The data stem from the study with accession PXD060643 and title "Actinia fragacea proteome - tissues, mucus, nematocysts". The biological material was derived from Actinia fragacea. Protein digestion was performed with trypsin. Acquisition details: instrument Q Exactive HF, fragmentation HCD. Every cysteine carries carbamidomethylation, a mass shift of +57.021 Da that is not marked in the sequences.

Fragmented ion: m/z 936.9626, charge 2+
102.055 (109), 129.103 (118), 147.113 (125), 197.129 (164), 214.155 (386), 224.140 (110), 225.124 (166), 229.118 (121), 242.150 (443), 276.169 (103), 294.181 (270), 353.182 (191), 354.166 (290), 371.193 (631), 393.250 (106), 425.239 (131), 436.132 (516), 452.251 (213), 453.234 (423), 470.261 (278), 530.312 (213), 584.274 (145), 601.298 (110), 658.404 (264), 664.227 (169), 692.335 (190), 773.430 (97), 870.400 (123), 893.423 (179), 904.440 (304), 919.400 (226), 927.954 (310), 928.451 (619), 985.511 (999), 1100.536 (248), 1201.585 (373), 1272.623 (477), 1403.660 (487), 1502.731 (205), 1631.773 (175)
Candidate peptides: none found
Observed mass: 1871.911 Da